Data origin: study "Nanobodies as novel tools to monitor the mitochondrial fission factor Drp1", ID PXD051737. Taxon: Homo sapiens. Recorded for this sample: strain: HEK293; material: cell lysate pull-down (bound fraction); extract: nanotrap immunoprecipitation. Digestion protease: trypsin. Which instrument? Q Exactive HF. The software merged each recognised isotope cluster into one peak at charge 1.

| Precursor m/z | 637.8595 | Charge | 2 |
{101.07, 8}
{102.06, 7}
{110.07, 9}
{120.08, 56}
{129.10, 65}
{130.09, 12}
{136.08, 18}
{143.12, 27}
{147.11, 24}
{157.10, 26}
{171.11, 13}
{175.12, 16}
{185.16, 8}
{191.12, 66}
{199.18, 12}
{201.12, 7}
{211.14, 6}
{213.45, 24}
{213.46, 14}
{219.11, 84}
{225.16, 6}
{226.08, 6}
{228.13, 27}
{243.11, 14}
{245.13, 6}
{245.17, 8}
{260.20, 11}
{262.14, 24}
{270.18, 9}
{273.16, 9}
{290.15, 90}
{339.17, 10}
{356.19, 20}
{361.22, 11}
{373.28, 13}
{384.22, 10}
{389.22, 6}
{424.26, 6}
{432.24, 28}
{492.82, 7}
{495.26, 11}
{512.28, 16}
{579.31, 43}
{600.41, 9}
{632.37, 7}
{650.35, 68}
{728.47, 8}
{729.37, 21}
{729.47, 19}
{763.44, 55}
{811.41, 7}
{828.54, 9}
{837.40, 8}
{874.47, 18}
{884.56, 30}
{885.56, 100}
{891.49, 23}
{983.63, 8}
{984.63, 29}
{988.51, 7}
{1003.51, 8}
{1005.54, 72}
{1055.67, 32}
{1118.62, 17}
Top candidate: GVINQLAFGIDK (very high, 99%)
Modified residues: none
Elemental formula: C58H95N15O17
Calculated monoisotopic mass: 1273.7030 Da
Error: +1.1 ppm
Explained intensity: 59%
Protein match: Cytoplasmic dynein 2 light intermediate chain 1 (DYNC2LI1, Q8TCX1)
Location: 232-243
Protein's organism: Homo sapiens
Neutral mass: 1273.704 Da
Annotation:
{101.07, 8} (Q immonium)
{102.06, 7} (?)
{110.07, 9} (?)
{120.08, 56} (F immonium)
{129.10, 65} (a2)
{130.09, 12} (y1-NH3)
{136.08, 18} (?)
{143.12, 27} (GI-CO internal)
{147.11, 24} (y1)
{157.10, 26} (b2)
{171.11, 13} (GI internal)
{175.12, 16} (?)
{185.16, 8} (?)
{191.12, 66} (AF-CO internal)
{199.18, 12} (?)
{201.12, 7} (?)
{211.14, 6} (?)
{213.45, 24} (?)
{213.46, 14} (?)
{219.11, 84} (AF internal)
{225.16, 6} (?)
{226.08, 6} (?)
{228.13, 27} (IN internal)
{243.11, 14} (NQ internal)
{245.13, 6} (?)
{245.17, 8} (?)
{260.20, 11} (?)
{262.14, 24} (y2)
{270.18, 9} (b3)
{273.16, 9} (?)
{290.15, 90} (?)
{339.17, 10} (?)
{356.19, 20} (INQ internal)
{361.22, 11} (?)
{373.28, 13} (?)
{384.22, 10} (b4)
{389.22, 6} (LAFG internal)
{424.26, 6} (?)
{432.24, 28} (y4)
{492.82, 7} (?)
{495.26, 11} (b5-NH3)
{512.28, 16} (b5)
{579.31, 43} (y5)
{600.41, 9} (?)
{632.37, 7} (?)
{650.35, 68} (y6)
{728.47, 8} (?)
{729.37, 21} (?)
{729.47, 19} (?)
{763.44, 55} (y7)
{811.41, 7} (?)
{828.54, 9} (?)
{837.40, 8} (?)
{874.47, 18} (y8-NH3)
{884.56, 30} (?)
{885.56, 100} (?)
{891.49, 23} (y8)
{983.63, 8} (?)
{984.63, 29} (?)
{988.51, 7} (y9-NH3)
{1003.51, 8} (?)
{1005.54, 72} (y9)
{1055.67, 32} (?)
{1118.62, 17} (y10)